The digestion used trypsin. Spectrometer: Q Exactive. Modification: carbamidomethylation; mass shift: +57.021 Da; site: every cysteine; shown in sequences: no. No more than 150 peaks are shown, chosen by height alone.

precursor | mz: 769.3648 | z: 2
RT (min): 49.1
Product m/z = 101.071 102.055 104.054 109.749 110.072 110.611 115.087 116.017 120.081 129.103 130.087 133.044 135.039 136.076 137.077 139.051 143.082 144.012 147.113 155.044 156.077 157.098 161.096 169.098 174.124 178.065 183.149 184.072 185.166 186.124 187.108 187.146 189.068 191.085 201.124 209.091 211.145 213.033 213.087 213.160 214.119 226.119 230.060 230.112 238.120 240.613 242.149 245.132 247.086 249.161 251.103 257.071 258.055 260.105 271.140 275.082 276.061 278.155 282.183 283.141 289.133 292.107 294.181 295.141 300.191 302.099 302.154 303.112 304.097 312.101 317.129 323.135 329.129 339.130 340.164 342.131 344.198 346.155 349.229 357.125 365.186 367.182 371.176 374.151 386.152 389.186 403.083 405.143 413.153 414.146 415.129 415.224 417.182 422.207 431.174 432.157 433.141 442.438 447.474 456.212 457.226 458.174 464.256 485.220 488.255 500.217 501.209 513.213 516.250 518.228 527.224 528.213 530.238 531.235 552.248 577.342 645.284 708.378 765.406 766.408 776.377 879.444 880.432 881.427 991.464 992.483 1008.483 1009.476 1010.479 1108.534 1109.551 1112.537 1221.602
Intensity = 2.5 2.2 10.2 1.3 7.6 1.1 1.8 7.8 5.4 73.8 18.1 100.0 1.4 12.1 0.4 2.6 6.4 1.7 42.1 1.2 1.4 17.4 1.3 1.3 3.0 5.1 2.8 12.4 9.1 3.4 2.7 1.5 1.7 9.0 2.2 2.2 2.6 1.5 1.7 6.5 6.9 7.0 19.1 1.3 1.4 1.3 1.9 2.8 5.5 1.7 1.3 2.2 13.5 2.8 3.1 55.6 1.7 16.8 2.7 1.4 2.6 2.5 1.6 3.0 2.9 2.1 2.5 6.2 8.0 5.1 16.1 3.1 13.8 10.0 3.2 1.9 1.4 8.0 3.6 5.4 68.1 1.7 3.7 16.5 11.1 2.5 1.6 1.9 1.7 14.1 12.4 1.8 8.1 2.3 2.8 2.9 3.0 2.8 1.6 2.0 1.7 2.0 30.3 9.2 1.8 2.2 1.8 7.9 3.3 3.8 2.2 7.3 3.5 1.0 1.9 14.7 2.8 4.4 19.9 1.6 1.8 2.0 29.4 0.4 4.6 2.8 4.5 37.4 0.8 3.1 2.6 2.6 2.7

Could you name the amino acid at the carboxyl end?
Lysine, written K.

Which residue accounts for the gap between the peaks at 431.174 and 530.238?
Spacing 99.064 -> valine (V), residue mass 99.068.

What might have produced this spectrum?
GVCNVENGMLVSMK [very high, 99%]

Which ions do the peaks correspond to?
102.055 [immonium E], 104.054 [immonium M], 129.103 [a2], 130.087 [y1-NH3], 133.044 [immonium C(cam)], 147.113 [y1], 157.098 [b2], 278.155 [y2], 282.183 [int(LVS-H2O)], 289.133 [a3], 300.191 [int(LVS)], 302.154 [int(GML)], 303.112 [int(NGM)], 317.129 [b3], 365.186 [y3], 374.151 [int(VCN)], 414.146 [b4-NH3], 431.174 [b4], 432.157 [int(ENGM)], 464.256 [y4], 513.213 [b5-NH3], 530.238 [b5], 577.342 [y5], 708.378 [y6], 765.406 [y7], 766.408 [y7 isotope], 879.444 [y8], 991.464 [y9-NH3], 1008.483 [y9], 1221.602 [y11]

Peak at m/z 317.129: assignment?
Assignment for m/z 317.129: b3, i.e. the first 3 residues (GVC), charge 1+.